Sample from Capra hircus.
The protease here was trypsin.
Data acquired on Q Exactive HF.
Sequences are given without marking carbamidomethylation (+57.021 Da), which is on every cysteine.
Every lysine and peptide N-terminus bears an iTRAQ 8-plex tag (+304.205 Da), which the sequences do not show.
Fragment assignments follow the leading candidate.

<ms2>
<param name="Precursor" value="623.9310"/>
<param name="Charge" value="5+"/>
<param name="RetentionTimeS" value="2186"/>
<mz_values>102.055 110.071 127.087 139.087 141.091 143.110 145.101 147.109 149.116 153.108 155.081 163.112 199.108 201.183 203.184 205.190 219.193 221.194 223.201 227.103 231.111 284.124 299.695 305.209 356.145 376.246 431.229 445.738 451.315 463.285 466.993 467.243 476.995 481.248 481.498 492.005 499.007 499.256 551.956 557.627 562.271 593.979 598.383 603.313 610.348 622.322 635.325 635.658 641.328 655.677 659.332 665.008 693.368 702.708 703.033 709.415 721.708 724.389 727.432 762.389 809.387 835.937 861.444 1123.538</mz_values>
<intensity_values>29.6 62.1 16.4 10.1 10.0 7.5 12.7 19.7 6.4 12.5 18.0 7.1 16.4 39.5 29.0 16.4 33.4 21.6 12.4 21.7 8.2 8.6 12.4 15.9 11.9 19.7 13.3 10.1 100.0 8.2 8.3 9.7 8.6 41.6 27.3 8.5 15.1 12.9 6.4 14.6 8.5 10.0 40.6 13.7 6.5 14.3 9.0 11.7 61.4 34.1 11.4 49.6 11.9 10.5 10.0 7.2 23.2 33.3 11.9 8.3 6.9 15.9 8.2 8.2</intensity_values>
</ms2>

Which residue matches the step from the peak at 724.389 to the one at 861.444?
Spacing 137.055 -> histidine (H), residue mass 137.059.

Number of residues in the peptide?
20 amino acid residues.

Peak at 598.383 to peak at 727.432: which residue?
The spacing comes out at 129.049. That corresponds to glutamate (E), residue mass 129.043.

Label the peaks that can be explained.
{"451.315": "y1 +K", "598.383": "y2 +F", "299.695": "y2(2+)", "727.432": "y3 +E", "376.246": "b1 +A", "463.285": "b2 +S", "610.348": "b3 +F", "724.389": "b4 +N", "861.444": "b5 +H", "431.229": "b5(2+)", "1123.538": "b7 +FD", "562.271": "b7(2+)", "835.937": "b9(2+) +KD", "557.627": "b9(3+)", "603.313": "b10(3+) +H", "622.322": "b11(3+) +G", "641.328": "b12(3+) +G", "665.008": "b13(3+) +A", "702.708": "b14(3+) +L", "721.708": "b15(3+) +G", "709.415": "y3-H2O", "127.087": "int(GP-CO)", "155.081": "int(GP)", "199.108": "int(PE-CO)", "227.103": "int(PE)", "284.124": "int(GPE)", "356.145": "int(PEE)", "102.055": "imm. E", "110.071": "imm. H", "305.209": "tag ion"}

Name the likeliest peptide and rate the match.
{"ASFNHFDKDHGGALGPEEFK": "secure, 99%"}

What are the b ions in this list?
b1, b2, b3, b4, b5, b7, b9, b10, b11, b12, b13, b14 and b15.